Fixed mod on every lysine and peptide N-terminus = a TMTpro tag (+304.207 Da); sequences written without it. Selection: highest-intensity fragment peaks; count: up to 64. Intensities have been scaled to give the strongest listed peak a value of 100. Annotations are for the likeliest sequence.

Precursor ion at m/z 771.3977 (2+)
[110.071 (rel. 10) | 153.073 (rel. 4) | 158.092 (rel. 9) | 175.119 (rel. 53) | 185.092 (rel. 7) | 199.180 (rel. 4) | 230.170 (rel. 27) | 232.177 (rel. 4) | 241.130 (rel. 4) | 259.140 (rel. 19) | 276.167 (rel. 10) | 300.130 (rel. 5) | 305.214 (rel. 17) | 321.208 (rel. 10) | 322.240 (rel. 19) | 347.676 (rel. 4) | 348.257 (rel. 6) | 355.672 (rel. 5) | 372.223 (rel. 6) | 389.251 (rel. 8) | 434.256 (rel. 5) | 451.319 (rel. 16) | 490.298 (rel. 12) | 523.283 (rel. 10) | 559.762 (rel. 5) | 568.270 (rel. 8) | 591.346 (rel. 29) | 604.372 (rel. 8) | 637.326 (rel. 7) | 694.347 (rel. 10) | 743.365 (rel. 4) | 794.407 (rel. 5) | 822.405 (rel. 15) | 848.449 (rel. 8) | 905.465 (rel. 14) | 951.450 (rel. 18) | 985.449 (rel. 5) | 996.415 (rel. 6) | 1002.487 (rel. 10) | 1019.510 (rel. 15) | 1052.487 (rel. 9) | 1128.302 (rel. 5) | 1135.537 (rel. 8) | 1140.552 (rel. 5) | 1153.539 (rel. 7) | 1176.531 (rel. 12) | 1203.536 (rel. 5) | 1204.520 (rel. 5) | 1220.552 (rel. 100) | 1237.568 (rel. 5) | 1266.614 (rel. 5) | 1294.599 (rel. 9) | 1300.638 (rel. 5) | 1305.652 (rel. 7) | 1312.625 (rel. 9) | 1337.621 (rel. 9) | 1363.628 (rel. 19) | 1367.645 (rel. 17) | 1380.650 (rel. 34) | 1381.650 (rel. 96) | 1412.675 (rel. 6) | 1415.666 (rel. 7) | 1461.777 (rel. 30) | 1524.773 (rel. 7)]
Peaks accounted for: 175.119 (y1 +R), 276.167 (y2 +T), 389.251 (y3 +L), 490.298 (y4 +T), 591.346 (y5 +T), 848.449 (y7 +QE), 905.465 (y8 +G), 1019.510 (y9 +N), 523.283 (b1 +W[+31.9898]), 637.326 (b2 +N), 694.347 (b3 +G), 822.405 (b4 +Q), 951.450 (b5 +E), 1052.487 (b6 +T), 1153.539 (b7 +T), 158.092 (y1-NH3), 259.140 (y2-NH3), 372.223 (y3-NH3), 1002.487 (y9-NH3), 1135.537 (b7-H2O), 794.407 (a4), 300.130 (int. NGQ), 305.214 (intact tag)
Match: W[+31.9898]NGQETTLTR
ID confidence: 90%
Runners-up: nothing close
Modified residues: dioxidation on W1 | Theoretical neutral mass: 1540.7806 Da | Precursor mass error: +0.1 ppm | Intensity explained: 35% | Backbone bonds with an ion: 9 of 9 | Neutral mass: 1540.781 Da | Order not shown by the fragments: none

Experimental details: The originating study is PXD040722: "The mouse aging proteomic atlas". Species: Mus musculus. Conditions of this sample: strain: C57BL/6J; genotype: wild type; mixed in run: ages 6, 15, 24 and 30 months. Cleavage enzyme: trypsin. What were the spectra measured on? Orbitrap Fusion Lumos.